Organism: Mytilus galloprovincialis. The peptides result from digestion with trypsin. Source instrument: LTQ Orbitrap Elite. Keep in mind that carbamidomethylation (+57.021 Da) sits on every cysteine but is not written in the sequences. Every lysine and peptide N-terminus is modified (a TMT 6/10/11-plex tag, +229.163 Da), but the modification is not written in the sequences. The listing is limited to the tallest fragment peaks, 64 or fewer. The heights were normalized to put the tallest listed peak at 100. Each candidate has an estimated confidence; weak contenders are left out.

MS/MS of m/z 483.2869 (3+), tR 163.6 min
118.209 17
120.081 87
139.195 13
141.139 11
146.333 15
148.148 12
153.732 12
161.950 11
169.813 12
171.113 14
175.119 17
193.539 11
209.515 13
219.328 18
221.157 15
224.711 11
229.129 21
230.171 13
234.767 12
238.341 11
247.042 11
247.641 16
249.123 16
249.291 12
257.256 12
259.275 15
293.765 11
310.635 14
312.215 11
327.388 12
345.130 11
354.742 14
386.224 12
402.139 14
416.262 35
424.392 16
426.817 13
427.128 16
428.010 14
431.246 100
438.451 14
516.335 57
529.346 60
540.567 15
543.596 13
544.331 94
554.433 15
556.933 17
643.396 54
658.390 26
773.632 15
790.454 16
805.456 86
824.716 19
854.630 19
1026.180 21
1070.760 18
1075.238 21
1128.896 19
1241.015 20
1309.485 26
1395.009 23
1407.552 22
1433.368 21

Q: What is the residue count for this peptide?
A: Length: 11 residues.

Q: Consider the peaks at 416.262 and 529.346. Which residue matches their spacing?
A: With a residue mass of 113.084, leucine or isoleucine (L/I) matches the gap of 113.084.

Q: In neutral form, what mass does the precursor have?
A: The neutral mass is 1446.839 Da, from (m/z − 1.00728) × 3.

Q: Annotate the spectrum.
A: 120.081 [imm(F)], 171.113 [internal LG], 175.119 [y1], 229.129 [y2-NH3], 230.171 [intact tag], 416.262 [y4], 431.246 [b2], 516.335 [a3], 529.346 [y5], 544.331 [b3], 643.396 [b4], 658.390 [y6], 805.456 [y7]

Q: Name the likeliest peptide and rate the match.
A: SNLVFELGLAR - 0.99

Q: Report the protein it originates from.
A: Uncharacterized protein (MGAL_10B011397, A0A8B6EQD2), residues 599 to 609; number of other genes with the same peptide: 1.